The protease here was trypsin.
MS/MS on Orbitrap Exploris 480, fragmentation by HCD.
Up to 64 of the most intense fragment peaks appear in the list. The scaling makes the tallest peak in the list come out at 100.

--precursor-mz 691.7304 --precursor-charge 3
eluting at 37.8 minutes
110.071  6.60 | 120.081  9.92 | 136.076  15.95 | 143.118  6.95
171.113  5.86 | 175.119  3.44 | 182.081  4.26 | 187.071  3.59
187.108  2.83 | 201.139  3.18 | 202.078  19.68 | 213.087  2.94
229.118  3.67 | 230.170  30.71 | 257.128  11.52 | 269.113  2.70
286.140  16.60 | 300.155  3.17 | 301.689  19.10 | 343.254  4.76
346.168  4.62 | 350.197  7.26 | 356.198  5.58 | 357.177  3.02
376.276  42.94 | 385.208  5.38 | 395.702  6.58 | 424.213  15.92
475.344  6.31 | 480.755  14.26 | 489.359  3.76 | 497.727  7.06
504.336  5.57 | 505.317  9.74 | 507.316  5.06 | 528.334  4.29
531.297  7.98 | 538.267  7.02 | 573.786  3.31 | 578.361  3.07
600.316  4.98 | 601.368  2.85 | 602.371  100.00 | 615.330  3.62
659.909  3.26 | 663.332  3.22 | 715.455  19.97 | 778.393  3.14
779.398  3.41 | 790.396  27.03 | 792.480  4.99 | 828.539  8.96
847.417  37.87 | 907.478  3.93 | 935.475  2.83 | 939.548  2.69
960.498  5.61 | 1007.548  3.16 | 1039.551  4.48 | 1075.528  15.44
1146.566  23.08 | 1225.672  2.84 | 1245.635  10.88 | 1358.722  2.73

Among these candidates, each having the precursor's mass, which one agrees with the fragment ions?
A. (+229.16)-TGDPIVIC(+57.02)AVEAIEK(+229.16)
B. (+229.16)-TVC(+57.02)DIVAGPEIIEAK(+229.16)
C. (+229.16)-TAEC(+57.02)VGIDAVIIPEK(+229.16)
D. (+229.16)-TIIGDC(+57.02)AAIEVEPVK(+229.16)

C.

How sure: 90%
Labelled peaks: 143.118 [internal GI-CO] | 171.113 [internal GI] | 187.071 [internal DA] | 229.118 [internal ID] | 230.170 [tag ion] | 286.140 [internal GID] | 300.155 [internal IDA] | 301.689 [y(3)²⁺] | 357.177 [internal GIDA] | 376.276 [y(1)] | 385.208 [internal VGID] | 505.317 [y(2)] | 531.297 [b(3)] | 602.371 [y(3)] | 715.455 [y(4)] | 790.396 [b(5)] | 828.539 [y(5)] | 847.417 [b(6)] | 960.498 [b(7)] | 1075.528 [b(8)] | 1146.566 [b(9)] | 1245.635 [b(10)] | 1358.722 [b(11)]